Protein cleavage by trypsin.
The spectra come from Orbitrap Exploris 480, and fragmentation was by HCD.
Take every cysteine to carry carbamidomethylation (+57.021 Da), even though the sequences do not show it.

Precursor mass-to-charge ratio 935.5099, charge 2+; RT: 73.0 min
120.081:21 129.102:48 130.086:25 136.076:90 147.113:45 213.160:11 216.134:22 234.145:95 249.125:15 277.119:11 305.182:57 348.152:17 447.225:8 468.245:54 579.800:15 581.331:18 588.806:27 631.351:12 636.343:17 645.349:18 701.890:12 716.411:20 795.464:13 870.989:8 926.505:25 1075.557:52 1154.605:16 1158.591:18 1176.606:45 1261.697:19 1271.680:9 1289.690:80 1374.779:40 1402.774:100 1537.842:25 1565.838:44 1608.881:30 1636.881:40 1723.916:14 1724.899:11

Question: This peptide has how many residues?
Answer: It has 16 residues.

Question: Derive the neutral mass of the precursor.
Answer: Mass (neutral) 1869.005 Da, computed as (m/z − 1.00728) × 2.

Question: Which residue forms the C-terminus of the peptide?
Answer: Lysine (K).

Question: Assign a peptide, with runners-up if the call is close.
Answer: EFAVLRPFDTLLYASK [99%]

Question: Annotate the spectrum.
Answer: Imm-F at 120.081 | y1-H2O at 129.102 | y1-NH3 at 130.086 | Imm-Y at 136.076 | y1 at 147.113 | internal VL at 213.160 | y2-H2O at 216.134 | y2 at 234.145 | a2 at 249.125 | b2 at 277.119 | y3 at 305.182 | b3 at 348.152 | b4 at 447.225 | y4 at 468.245 | b10-H2O++ at 579.800 | y5 at 581.331 | b10++ at 588.806 | b11-H2O++ at 636.343 | b11++ at 645.349 | b12++ at 701.890 | b6 at 716.411 | y7 at 795.464 | y15++ at 870.989 | prec-H2O++ at 926.505 | b9 at 1075.557 | y10 at 1154.605 | b10-H2O at 1158.591 | b10 at 1176.606 | a11 at 1261.697 | b11-H2O at 1271.680 | b11 at 1289.690 | a12 at 1374.779 | b12 at 1402.774 | a13 at 1537.842 | b13 at 1565.838 | a14 at 1608.881 | b14 at 1636.881 | b15 at 1723.916

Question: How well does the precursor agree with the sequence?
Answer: +0.9 ppm, based on a calculated m/z of 935.5091.

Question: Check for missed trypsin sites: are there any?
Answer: No, none.

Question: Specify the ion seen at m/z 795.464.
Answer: m/z 795.464 is assigned as y7, that is, the last 7 residues (TLLYASK), charge 1+.